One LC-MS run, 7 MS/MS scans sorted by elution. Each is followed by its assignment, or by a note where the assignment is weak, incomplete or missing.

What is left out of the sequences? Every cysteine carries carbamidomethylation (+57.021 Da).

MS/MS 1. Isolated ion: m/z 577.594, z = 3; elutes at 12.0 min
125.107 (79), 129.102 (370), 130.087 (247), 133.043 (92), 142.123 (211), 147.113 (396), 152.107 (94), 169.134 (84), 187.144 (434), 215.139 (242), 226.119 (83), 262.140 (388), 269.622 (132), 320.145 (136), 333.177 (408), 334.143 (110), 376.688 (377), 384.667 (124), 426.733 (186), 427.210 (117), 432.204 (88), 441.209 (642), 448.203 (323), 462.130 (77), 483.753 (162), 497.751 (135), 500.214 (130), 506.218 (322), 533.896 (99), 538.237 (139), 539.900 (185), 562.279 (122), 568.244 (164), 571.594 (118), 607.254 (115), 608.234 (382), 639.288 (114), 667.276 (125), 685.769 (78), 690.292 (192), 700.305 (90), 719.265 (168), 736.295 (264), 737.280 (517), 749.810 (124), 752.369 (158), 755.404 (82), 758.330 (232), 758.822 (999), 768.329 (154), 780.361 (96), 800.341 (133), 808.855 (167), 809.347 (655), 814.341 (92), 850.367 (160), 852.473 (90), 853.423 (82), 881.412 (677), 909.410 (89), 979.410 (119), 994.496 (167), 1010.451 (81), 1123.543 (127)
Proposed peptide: LTHREDEIECN[+0.9840]ADK 99%
Fragment ions: 129.102 y1-H2O | 130.087 y1-NH3 | 133.043 imm C(cam) | 147.113 y1 | 187.144 a2 | 215.139 b2 | 262.140 y2 | 333.177 y3 | 376.688 b6 2+ | 432.204 b7-H2O 2+ | 441.209 b7 2+ | 448.203 y4 | 462.130 internal CN[+0.9840]AD | 497.751 b8 2+ | 506.218 y12 3+ | 538.237 internal HRED | 539.900 y13 3+ | 562.279 b9 2+ | 571.594 precursor-H2O 3+ | 608.234 y5 | 690.292 y11 2+ | 719.265 y6-H2O | 737.280 y6 | 749.810 y12-H2O 2+ | 752.369 b6 | 758.822 y12 2+ | 800.341 y13-H2O 2+ | 809.347 y13 2+ | 850.367 y7 | 853.423 a7 | 881.412 b7 | 979.410 y8 | 994.496 b8 | 1123.543 b9

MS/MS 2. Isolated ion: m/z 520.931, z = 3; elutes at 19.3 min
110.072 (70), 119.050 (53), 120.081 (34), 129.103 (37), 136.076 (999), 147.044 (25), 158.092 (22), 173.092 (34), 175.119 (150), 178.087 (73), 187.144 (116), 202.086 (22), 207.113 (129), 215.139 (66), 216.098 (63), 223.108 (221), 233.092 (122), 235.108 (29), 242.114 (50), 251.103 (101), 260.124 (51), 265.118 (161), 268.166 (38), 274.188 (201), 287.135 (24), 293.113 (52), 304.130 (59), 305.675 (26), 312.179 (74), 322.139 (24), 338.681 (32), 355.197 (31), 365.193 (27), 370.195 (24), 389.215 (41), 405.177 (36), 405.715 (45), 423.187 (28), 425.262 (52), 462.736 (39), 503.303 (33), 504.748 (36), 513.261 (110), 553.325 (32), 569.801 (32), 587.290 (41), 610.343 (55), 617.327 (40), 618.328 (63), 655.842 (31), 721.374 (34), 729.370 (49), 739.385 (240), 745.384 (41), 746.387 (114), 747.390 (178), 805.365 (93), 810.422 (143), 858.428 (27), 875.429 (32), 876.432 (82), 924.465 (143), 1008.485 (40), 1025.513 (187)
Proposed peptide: YSATITNAQ[+0.9840]GQIHR 99%
Fragment ions: 110.072 imm H | 136.076 imm Y | 158.092 y1-NH3 | 173.092 internal AT | 175.119 y1 | 187.144 internal TI-CO | 215.139 internal TI | 216.098 internal TN | 223.108 a2 | 233.092 b2-H2O | 242.114 internal SAT-H2O | 251.103 b2 | 260.124 internal SAT | 287.135 internal TNA | 304.130 b3-H2O | 305.675 y5 2+ | 312.179 y2 | 322.139 b3 | 370.195 y6 2+ | 405.177 b4-H2O | 405.715 y7 2+ | 423.187 b4 | 425.262 y3 | 462.736 y8 2+ | 504.748 y9-NH3 2+ | 513.261 y9 2+ | 553.325 y4 | 569.801 y10 2+ | 610.343 y5 | 655.842 y12 2+ | 739.385 y6 | 810.422 y7 | 924.465 y8 | 1025.513 y9

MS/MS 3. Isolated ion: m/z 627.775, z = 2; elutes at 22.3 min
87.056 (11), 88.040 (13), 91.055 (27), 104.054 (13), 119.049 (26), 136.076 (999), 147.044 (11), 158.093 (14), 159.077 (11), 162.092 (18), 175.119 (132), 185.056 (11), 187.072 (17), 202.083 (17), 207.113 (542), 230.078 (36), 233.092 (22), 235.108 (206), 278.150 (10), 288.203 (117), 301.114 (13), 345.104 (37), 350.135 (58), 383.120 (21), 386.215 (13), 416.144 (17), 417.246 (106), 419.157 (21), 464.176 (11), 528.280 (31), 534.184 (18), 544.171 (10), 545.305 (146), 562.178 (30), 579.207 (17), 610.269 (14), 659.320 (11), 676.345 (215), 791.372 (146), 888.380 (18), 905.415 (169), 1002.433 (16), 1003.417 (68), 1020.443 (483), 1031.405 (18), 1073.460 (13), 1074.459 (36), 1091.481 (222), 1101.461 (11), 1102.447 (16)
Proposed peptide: YAN[+0.9840]NDMQELR 99%
Fragment ions: 87.056 imm N | 88.040 imm D | 104.054 imm M | 136.076 imm Y | 158.093 y1-NH3 | 159.077 internal AN[+0.9840]-CO | 175.119 y1 | 187.072 internal AN[+0.9840] | 202.083 internal N[+0.9840]N-CO | 207.113 a2 | 230.078 internal N[+0.9840]N | 235.108 b2 | 288.203 y2 | 301.114 internal AN[+0.9840]N | 345.104 internal N[+0.9840]ND | 350.135 b3 | 416.144 internal AN[+0.9840]ND | 417.246 y3 | 464.176 b4 | 528.280 y4-NH3 | 545.305 y4 | 562.178 b5-NH3 | 579.207 b5 | 659.320 y5-NH3 | 676.345 y5 | 791.372 y6 | 905.415 y7 | 1002.433 y8-H2O | 1003.417 y8-NH3 | 1020.443 y8 | 1073.460 y9-H2O | 1074.459 y9-NH3 | 1091.481 y9

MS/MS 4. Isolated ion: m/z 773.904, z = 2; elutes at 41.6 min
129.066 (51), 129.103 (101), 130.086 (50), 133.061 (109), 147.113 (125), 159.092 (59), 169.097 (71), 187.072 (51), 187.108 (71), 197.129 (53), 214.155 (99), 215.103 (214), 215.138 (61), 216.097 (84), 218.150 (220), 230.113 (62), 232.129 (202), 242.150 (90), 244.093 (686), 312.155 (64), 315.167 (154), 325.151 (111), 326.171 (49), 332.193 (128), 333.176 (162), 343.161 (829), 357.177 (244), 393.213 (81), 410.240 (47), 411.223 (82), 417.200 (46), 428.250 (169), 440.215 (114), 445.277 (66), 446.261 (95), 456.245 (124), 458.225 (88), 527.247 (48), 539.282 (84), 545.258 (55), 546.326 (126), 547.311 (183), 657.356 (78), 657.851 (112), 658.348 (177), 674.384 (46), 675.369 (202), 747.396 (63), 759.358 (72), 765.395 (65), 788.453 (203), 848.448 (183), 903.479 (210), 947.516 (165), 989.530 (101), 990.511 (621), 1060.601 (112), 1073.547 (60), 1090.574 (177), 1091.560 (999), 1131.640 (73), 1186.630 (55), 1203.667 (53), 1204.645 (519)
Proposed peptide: VDQLTSDIQTLN[+0.9840]AK 75%; alternatively VDQLTSDIQ[+0.9840]TLNAK 15%
The doubt is over which residue is modified.
Fragment ions (first sequence): 129.103 y1-H2O | 130.086 y1-NH3 | 147.113 y1 | 187.072 internal N[+0.9840]A | 187.108 a2 | 197.129 internal LT-H2O | 214.155 internal QL-CO | 215.103 b2 | 215.138 internal LT | 216.097 internal DQ-CO | 218.150 y2 | 230.113 internal QT | 242.150 internal QL | 244.093 internal DQ | 315.167 a3 | 325.151 b3-H2O | 333.176 y3 | 343.161 b3 | 357.177 internal DQL | 417.200 internal LTSD | 428.250 y4-H2O | 446.261 y4 | 456.245 b4 | 458.225 internal DQLT | 539.282 b5-H2O | 547.311 y5 | 657.356 y6-H2O | 657.851 y12-H2O 2+ | 658.348 y6-NH3 | 675.369 y6 | 759.358 b7 | 765.395 precursor-NH3 2+ | 788.453 y7 | 903.479 y8 | 990.511 y9 | 1073.547 y10-H2O | 1091.560 y10 | 1186.630 y11-H2O | 1204.645 y11

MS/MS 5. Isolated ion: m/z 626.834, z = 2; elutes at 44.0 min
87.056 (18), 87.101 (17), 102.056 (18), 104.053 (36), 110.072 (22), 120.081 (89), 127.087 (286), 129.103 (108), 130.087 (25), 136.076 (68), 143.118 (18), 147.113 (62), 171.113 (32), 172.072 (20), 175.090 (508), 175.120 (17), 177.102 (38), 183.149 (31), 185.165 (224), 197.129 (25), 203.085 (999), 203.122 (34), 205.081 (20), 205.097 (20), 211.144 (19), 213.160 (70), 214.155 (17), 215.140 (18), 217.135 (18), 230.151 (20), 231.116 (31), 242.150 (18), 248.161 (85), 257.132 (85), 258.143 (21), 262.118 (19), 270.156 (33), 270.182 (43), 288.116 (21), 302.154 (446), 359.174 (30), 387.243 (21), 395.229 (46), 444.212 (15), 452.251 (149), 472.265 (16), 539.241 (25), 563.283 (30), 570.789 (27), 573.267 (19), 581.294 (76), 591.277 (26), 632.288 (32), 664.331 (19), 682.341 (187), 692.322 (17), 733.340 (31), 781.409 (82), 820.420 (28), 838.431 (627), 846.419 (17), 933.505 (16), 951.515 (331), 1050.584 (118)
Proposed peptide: AMVIGVTEGFTK 99%
Fragment ions: 102.056 imm E | 104.053 imm M | 120.081 imm F | 129.103 y1-H2O | 130.087 y1-NH3 | 143.118 internal IG-CO | 147.113 y1 | 171.113 internal IG | 175.090 a2 | 177.102 internal GF-CO | 185.165 internal VI-CO | 203.085 b2 | 203.122 internal MV-CO | 205.097 internal GF | 213.160 internal VI | 230.151 y2-H2O | 231.116 internal MV | 248.161 y2 | 258.143 internal GVT | 270.182 internal VIG | 288.116 internal TEG | 302.154 b3 | 395.229 y3 | 452.251 y4 | 563.283 y5-H2O | 581.294 y5 | 664.331 y6-H2O | 682.341 y6 | 781.409 y7 | 820.420 y8-H2O | 838.431 y8 | 933.505 y9-H2O | 951.515 y9 | 1050.584 y10

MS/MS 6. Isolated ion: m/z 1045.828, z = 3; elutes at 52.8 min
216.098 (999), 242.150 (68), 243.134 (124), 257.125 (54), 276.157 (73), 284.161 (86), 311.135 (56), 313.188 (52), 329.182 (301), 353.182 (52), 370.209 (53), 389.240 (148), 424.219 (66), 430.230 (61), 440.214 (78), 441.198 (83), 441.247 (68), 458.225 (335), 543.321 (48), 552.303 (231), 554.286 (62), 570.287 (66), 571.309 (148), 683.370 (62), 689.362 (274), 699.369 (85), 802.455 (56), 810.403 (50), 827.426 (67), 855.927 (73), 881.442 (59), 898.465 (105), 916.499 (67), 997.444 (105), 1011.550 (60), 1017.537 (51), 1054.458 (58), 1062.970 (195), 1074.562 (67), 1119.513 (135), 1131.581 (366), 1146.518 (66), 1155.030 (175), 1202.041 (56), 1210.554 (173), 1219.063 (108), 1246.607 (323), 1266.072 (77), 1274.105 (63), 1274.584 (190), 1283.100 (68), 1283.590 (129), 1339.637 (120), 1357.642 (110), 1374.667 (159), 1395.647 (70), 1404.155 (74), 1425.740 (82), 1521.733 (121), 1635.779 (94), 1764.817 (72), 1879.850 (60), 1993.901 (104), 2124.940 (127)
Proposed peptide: TNIELQQAIMNDENFQN[+0.9840]GGTNIHYLEK 99%
Fragment ions: 216.098 b2 | 242.150 internal LQ | 243.134 internal IE | 257.125 internal QQ | 276.157 y2 | 313.188 internal QAI | 329.182 b3 | 370.209 internal LQQ | 389.240 y3 | 430.230 a4 | 440.214 b4-H2O | 441.198 b4-NH3 | 441.247 internal LQQA | 458.225 b4 | 543.321 a5 | 552.303 y4 | 554.286 b5-NH3 | 571.309 b5 | 689.362 y5 | 699.369 b6 | 802.455 y6 | 810.403 b7-NH3 | 827.426 b7 | 881.442 b8-NH3 | 898.465 b8 | 916.499 y7 | 997.444 y17 2+ | 1011.550 b9 | 1017.537 y8 | 1054.458 y18-NH3 2+ | 1062.970 y18 2+ | 1074.562 y9 | 1119.513 y19 2+ | 1131.581 y10 | 1146.518 y20-NH3 2+ | 1155.030 y20 2+ | 1210.554 y21-NH3 2+ | 1219.063 y21 2+ | 1246.607 y11 | 1274.584 y22-NH3 2+ | 1283.100 y22 2+ | 1283.590 b23-H2O 2+ | 1339.637 y23 2+ | 1357.642 y12-NH3 | 1374.667 y12 | 1395.647 y24-NH3 2+ | 1404.155 y24 2+ | 1521.733 y13 | 1635.779 y14 | 1764.817 y15 | 1879.850 y16 | 1993.901 y17 | 2124.940 y18

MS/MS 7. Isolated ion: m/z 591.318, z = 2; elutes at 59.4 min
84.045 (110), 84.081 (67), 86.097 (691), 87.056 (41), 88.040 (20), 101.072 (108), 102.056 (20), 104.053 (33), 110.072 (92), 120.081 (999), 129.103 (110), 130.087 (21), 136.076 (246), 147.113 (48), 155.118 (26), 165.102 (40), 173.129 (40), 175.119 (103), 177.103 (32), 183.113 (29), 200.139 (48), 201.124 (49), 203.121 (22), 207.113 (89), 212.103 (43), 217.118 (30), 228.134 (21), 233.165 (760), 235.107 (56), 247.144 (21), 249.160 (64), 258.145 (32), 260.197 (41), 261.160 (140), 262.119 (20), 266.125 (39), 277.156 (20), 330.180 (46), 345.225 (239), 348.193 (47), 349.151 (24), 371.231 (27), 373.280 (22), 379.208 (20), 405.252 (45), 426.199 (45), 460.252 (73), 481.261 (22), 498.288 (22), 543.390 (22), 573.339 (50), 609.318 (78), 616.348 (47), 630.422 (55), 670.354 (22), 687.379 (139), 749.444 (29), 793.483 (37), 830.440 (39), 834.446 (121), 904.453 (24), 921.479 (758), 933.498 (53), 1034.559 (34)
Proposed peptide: FISFNIN[+0.9840]GLR 99%
Fragment ions: 86.097 imm L/I | 87.056 imm N | 120.081 imm F | 173.129 internal IS-CO | 175.119 y1 | 183.113 internal IS-H2O | 200.139 internal NI-CO | 201.124 internal IS | 207.113 internal SF-CO | 228.134 internal NI | 233.165 a2 | 235.107 internal SF | 261.160 b2 | 262.119 internal FN | 330.180 b3-H2O | 345.225 y3 | 348.193 b3 | 349.151 internal SFN | 460.252 y4 | 573.339 y5 | 670.354 y6-NH3 | 687.379 y6 | 834.446 y7 | 904.453 y8-NH3 | 921.479 y8 | 1034.559 y9

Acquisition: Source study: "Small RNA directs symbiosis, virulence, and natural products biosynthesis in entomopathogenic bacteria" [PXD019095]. Taxonomy: Photorhabdus laumondii. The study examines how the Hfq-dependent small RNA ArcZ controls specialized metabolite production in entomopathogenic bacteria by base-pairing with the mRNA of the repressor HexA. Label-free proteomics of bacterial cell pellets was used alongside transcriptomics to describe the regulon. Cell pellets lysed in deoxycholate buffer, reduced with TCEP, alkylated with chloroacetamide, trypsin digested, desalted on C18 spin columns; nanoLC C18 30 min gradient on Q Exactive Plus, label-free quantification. The sample was digested using trypsin.